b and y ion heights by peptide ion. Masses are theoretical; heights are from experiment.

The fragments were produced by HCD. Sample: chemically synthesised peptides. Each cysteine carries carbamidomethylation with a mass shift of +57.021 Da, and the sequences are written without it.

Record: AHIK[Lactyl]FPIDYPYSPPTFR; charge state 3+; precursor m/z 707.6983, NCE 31
105.055/3 b2²⁺,
175.119/33 y1,
209.103/18 b2,
260.648/2 y4²⁺,
309.174/11 y5²⁺,
322.187/31 y2,
352.690/1 y6²⁺,
383.716/15 b6²⁺,
423.235/3 y3,
434.222/1 y7²⁺,
440.258/9 b7²⁺,
482.748/13 y8²⁺,
497.771/1 b8²⁺,
520.288/25 y4,
522.303/78 b4,
564.280/5 y9²⁺,
617.341/100 y5,
627.830/1 b10²⁺,
669.372/92 b5,
704.373/70 y6,
752.877/1 b12²⁺,
766.425/5 b6,
867.436/72 y7,
879.509/9 b7,
964.489/98 y8,
994.536/33 b8,
1127.552/10 y9,
1157.599/26 b9,
1242.579/6 y10,
1452.716/1 y12

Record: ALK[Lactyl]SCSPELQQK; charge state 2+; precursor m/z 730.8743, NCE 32
147.113/44 y1,
185.128/32 b2,
275.171/23 y2,
385.245/100 b3,
403.230/21 y3,
408.700/1 b7²⁺,
472.277/8 b4,
516.314/28 y4,
529.763/2 b9²⁺,
632.307/2 b5,
645.357/3 y5,
742.409/42 y6,
829.441/15 y7,
1076.504/1 y9

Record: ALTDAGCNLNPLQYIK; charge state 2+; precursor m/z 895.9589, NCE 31
147.113/40 y1,
185.128/44 b2,
260.197/10 y2,
286.176/8 b3,
401.203/39 b4,
423.260/32 y3,
472.240/7 b5,
551.319/32 y4,
761.456/100 y6,
803.335/11 b8,
875.499/36 y7,
916.419/8 b9,
988.583/27 y8,
1102.625/12 y9,
1319.678/3 y11

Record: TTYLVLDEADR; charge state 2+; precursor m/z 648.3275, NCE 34
175.119/35 y1,
203.103/20 b2,
290.146/3 y2,
303.130/2 y5²⁺,
361.183/14 y3,
366.166/23 b3,
479.250/11 b4,
490.226/35 y4,
578.318/2 b5,
605.253/41 y5,
718.337/96 y6,
817.405/100 y7,
930.489/59 y8,
1093.552/52 y9,
1194.600/2 y10

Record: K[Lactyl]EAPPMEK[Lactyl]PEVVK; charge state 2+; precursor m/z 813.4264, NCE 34
147.113/20 y1,
246.181/10 y2,
330.166/51 b2,
345.250/4 y3,
401.203/66 b3,
498.256/2 b4,
516.276/2 y8²⁺,
564.802/26 y9²⁺,
571.345/47 y5,
613.328/100 y10²⁺,
648.847/5 y11²⁺,
726.349/8 b6,
771.461/17 y6,
855.392/5 b7,
900.504/11 y7,
1031.544/9 y8,
1055.508/4 b8,
1128.597/72 y9,
1225.650/99 y10,
1296.687/31 y11,
1425.729/4 y12

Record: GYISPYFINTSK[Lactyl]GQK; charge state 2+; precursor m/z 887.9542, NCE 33
147.113/9 y1,
221.092/67 b2,
275.171/5 y2,
332.193/29 y3,
334.176/37 b3,
421.208/28 b4,
518.261/3 b5,
532.309/28 y4,
547.796/1 y9²⁺,
619.341/37 y5,
629.327/2 y10²⁺,
677.854/21 y11²⁺,
681.324/2 b6,
720.389/36 y6,
828.393/2 b7,
834.432/95 y7,
941.477/1 b8,
947.516/73 y8,
1094.584/79 y9,
1257.647/36 y10,
1354.700/100 y11,
1441.732/39 y12,
1443.715/11 b12,
1554.816/3 y13

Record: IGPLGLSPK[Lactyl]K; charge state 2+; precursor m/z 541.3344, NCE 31
147.113/14 y1,
171.113/10 b2,
268.166/34 b3,
347.229/7 y2,
351.213/1 y6²⁺,
381.250/8 b4,
407.755/3 y7²⁺,
438.271/9 b5,
444.282/46 y3,
456.282/79 y8²⁺,
468.282/2 b9²⁺,
484.792/22 y9²⁺,
531.314/41 y4,
551.355/2 b6,
638.387/1 b7,
644.398/15 y5,
701.419/100 y6,
814.503/34 y7,
911.556/14 y8,
935.556/1 b9,
968.578/29 y9

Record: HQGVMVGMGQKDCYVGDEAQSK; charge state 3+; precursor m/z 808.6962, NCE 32
147.113/26 y1,
234.145/35 y2,
266.125/27 b2,
362.203/9 y3,
417.204/10 y8²⁺,
422.215/29 b4,
433.241/11 y4,
562.283/22 y5,
652.324/8 b6,
677.310/17 y6,
700.312/1 y12²⁺,
709.345/3 b7,
734.332/100 y7,
833.400/48 y8,
845.879/1 b15²⁺,
858.372/1 y15²⁺,
874.389/2 b16²⁺,
936.417/1 y17²⁺,
996.463/26 y9

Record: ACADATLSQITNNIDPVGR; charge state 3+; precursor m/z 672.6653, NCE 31
175.119/39 y1,
214.634/4 y4²⁺,
232.075/29 b2,
232.140/20 y2,
303.112/10 b3,
331.209/7 y3,
418.139/10 b4,
428.262/100 y4,
489.176/8 b5,
493.257/5 y9²⁺,
543.289/64 y5,
590.224/8 b6,
656.373/45 y6,
703.308/7 b7,
764.410/5 y14²⁺,
770.416/21 y7,
857.442/2 y16²⁺,
884.458/32 y8,
918.399/3 b9,
985.506/50 y9,
1031.483/2 b10,
1098.590/14 y10,
1226.649/1 y11,
1313.681/5 y12